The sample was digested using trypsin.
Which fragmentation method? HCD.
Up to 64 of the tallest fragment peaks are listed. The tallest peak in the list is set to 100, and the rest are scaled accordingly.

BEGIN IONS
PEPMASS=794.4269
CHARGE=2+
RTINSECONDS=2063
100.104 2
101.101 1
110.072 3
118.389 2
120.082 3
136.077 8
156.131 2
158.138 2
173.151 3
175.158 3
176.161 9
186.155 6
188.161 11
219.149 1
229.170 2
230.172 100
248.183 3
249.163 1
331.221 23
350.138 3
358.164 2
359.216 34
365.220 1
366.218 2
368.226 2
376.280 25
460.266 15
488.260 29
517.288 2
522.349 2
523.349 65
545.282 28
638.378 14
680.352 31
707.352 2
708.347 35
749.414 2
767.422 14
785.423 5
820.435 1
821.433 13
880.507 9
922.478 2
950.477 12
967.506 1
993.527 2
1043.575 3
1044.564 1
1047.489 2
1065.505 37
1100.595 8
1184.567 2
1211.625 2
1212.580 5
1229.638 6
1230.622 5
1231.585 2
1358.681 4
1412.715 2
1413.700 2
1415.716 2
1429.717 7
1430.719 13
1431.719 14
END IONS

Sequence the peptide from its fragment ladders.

The precursor sits at m/z 794.4269 with charge 2+, so the neutral mass is 1586.839 Da.

y ladder, read from the C-terminal end, beginning with water plus a proton (19.018):
y1 376.280: +357.262 = K(+229.16)
y2 523.349: +147.069 = F
y3 638.378: +115.029 = D
y4 767.422: +129.044 = E
y5 880.507: +113.085 = L/I
y6 1043.575: +163.068 = Y
y7 1100.595: +57.020 = G
y8 1229.638: +129.043 = E
From: last y ion; to: whole peptide (MH+); difference: 358.21 = E with the terminal +229.16

b ladder (N-terminus first), start = proton (1.007):
b1 359.216: +358.209 = E with the terminal +229.16
b2 488.260: +129.044 = E
b3 545.282: +57.022 = G
b4 708.347: +163.065 = Y
b5 821.433: +113.086 = L/I
b6 950.477: +129.044 = E
b7 1065.505: +115.028 = D
b8 1212.580: +147.075 = F
From the last b ion to the whole peptide (MH+, less water): 357.26 = K(+229.16)

(+229.16)-EEGYIEDFK(+229.16), calculated mass 1586.823 Da, is the peptide that was matched. These steps cannot tell L from I.

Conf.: 0.99
Identified fragments:
376.280 y1 +K(+229.16)
523.349 y2 +F
638.378 y3 +D
767.422 y4 +E
880.507 y5 +I
1043.575 y6 +Y
1100.595 y7 +G
1229.638 y8 +E
359.216 b1 +(+229.16)-E
488.260 b2 +E
545.282 b3 +G
708.347 b4 +Y
821.433 b5 +I
950.477 b6 +E
1065.505 b7 +D
1212.580 b8 +F
749.414 y4-H2O
1211.625 y8-H2O
1047.489 b7-H2O
331.221 a1
460.266 a2
517.288 a3
680.352 a4
922.478 a6
785.423 p-H2O++
350.138 int EGY
358.164 int IED
120.082 imm(F)
136.077 imm(Y)
230.172 intact tag